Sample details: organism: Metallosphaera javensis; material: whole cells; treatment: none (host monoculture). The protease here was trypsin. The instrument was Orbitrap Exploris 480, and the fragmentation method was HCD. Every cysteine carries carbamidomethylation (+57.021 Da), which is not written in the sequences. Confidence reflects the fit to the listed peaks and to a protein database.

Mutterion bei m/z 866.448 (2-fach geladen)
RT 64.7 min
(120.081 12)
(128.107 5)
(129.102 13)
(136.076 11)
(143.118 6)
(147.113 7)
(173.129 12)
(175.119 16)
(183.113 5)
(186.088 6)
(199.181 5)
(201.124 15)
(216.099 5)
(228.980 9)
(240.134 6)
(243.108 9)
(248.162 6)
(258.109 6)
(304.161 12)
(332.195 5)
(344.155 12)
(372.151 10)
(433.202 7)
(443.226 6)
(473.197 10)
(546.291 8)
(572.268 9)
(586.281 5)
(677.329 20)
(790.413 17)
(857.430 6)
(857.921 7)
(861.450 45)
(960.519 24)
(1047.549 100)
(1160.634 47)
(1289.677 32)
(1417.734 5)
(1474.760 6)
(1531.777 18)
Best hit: VTGGQEISVAIMLEER
Chance of being right: 0.99
Modified residues: none | Calculated monoisotopic mass: 1730.8873 Da | Share of listed intensity explained: 81% | Cleavages seen: 14 of 15
What each peak is:
(120.081 12) (?)
(128.107 5) (?)
(129.102 13) (?)
(136.076 11) (?)
(143.118 6) (?)
(147.113 7) (?)
(173.129 12) (a2+)
(175.119 16) (y1+)
(183.113 5) (b2-H2O+)
(186.088 6) (int GQ)
(199.181 5) (?)
(201.124 15) (b2+)
(216.099 5) (int TGG)
(228.980 9) (?)
(240.134 6) (b3-H2O+)
(243.108 9) (int GGQ)
(248.162 6) (?)
(258.109 6) (int QE)
(304.161 12) (y2+)
(332.195 5) (?)
(344.155 12) (int TGGQ)
(372.151 10) (int GGQE)
(433.202 7) (y3+)
(443.226 6) (b5+)
(473.197 10) (?)
(546.291 8) (y4+)
(572.268 9) (b6+)
(586.281 5) (?)
(677.329 20) (y5+)
(790.413 17) (y6+)
(857.430 6) (?)
(857.921 7) (?)
(861.450 45) (y7+)
(960.519 24) (y8+)
(1047.549 100) (y9+)
(1160.634 47) (y10+)
(1289.677 32) (y11+)
(1417.734 5) (y12+)
(1474.760 6) (y13+)
(1531.777 18) (y14+)